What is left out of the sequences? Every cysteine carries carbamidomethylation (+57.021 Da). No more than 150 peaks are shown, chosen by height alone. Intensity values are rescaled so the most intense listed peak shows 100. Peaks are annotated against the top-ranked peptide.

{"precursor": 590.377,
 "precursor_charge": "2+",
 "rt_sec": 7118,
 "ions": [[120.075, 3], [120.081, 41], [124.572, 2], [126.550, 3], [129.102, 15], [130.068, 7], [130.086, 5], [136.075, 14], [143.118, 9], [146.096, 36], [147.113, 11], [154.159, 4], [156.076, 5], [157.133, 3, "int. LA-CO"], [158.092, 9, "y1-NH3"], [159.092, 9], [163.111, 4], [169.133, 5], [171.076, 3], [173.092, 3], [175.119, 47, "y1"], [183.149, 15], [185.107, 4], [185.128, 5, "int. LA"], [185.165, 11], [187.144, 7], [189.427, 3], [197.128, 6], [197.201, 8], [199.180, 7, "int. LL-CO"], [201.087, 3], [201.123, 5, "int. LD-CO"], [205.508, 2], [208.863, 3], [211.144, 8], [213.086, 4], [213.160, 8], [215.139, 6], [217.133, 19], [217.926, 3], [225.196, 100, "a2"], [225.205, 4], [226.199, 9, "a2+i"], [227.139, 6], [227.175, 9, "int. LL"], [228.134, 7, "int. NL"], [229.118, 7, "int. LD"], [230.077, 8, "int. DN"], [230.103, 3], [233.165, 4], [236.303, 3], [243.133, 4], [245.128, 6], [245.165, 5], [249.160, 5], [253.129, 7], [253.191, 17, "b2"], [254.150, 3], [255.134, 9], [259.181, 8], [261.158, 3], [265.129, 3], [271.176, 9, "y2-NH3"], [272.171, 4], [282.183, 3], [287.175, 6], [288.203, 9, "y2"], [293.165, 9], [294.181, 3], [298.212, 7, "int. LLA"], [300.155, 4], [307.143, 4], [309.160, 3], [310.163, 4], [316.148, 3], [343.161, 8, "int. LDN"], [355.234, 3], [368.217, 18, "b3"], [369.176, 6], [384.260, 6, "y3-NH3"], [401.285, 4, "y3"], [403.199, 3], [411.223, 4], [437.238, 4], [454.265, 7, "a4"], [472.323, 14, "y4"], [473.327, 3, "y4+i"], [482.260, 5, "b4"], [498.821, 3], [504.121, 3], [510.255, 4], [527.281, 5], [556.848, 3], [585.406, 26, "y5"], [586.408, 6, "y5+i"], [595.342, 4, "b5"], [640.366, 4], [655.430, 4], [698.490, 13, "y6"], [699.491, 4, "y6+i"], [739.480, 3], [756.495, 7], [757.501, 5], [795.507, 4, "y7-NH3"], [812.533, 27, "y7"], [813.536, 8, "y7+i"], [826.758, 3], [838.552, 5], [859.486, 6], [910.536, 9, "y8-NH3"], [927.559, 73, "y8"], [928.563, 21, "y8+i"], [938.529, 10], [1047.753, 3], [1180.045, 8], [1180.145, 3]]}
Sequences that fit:
#1 [Delta:H(2)C(2)]-LLDNLLALIR [85%]
Monoisotopic mass: 1178.7387 Da
Bond coverage: 8 of 9
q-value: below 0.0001
Measured neutral mass: 1178.739 Da
Order not shown by the fragments: L1-L2

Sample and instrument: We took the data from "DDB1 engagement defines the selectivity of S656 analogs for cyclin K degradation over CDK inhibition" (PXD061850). Sample origin: Homo sapiens. Sample details: strain: OCI-AML5; material: cells. Proteins were digested with trypsin. Run on Q Exactive HF, fragmented with HCD.